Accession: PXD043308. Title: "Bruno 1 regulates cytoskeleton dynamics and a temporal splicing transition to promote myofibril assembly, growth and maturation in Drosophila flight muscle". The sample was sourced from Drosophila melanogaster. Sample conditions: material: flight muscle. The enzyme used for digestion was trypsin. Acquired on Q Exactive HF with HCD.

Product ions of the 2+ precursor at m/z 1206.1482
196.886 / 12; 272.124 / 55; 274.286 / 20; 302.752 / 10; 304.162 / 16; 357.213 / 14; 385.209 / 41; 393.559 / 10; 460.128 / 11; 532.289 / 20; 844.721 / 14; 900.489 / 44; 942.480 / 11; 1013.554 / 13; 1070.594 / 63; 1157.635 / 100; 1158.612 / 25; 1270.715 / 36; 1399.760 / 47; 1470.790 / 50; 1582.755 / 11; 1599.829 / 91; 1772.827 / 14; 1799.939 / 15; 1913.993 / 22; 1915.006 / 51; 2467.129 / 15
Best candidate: AEALINSIEAEISGIQQQLVER
Confidence: very high
Modified residues: none
Intensity explained: 72%
Backbone bonds with an ion: 12 of 21
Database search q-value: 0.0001
Protein's organism: Drosophila melanogaster
Measured neutral mass: 2410.282 Da
Interpreted peaks: 1157.635 (y10+), 1599.829 (y14+), 1070.594 (y9+), 272.124 (b3+), 1470.790 (y13+), 1399.760 (y12+), 900.489 (y7+), 385.209 (b4+), 1270.715 (y11+), 1913.993 (y17+), 304.162 (y2+), 1799.939 (y16+), 357.213 (a4+)